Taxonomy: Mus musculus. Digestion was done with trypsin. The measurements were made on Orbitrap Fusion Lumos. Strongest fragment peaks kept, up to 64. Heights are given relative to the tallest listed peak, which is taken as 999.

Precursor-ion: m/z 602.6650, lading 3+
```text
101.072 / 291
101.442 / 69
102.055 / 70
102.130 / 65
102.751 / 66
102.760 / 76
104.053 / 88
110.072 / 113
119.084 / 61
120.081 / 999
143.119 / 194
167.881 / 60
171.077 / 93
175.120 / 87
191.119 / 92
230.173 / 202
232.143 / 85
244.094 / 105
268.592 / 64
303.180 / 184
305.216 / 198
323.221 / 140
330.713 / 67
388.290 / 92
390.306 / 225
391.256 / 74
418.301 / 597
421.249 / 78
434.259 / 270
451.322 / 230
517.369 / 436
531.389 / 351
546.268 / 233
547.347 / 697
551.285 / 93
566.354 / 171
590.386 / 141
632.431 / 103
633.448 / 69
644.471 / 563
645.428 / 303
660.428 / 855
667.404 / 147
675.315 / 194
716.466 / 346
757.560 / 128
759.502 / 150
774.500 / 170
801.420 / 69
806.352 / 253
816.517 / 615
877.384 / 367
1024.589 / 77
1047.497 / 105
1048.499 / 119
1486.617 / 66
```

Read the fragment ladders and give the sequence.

The precursor ion (m/z 602.6650, charge 3+) has a neutral mass of 1804.973 Da.

y series, read from the C-terminus, starting from water plus a proton (19.018):
y1 175.120: +156.102 = R
y2 232.143: +57.023 = G
y3 303.180: +71.037 = A
y5 546.268: +243.088 = a gap, perhaps D + Q, or E + N, or G + W
y6 675.315: +129.047 = E
y7 806.352: +131.037 = M
y8 877.384: +71.032 = A
y10 1047.497: +170.113 = a gap, perhaps A + V, or G + L/I
Last y -> MH+ (whole peptide): 758.48 = a stretch that the mass alone does not identify

b ions in order from the N-terminus, measured from a proton (1.007):
b1 434.259: +433.252 = E with the terminal +304.21
b2 547.347: +113.088 = L/I
b3 660.428: +113.081 = L/I
b4 759.502: +99.074 = V
b5 816.517: +57.015 = G

Between the cleavages of b 816.517 and y 877.384, by the precursor mass: 113.09 = L/I

These steps get as far as (tmtpro)-ELLVGLAME(243.088 Da)AGR, leaving the gaps open. Any L could be I.

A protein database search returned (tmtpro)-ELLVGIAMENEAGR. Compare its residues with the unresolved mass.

243.088 Da is NE, whose residues add up to 243.086.
Peptide mass: 1804.968 Da (calculated).

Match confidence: high
Assignments: 102.055: imm(E), 104.053: imm(M), 175.120: y1, 232.143: y2, 303.180: y3, 305.216: cleaved tag, 434.259: b1, 546.268: y5, 547.347: b2, 632.431: a3, 660.428: b3, 675.315: y6, 759.502: b4, 806.352: y7, 816.517: b5, 877.384: y8, 1047.497: y10, 1048.499: y10 isotope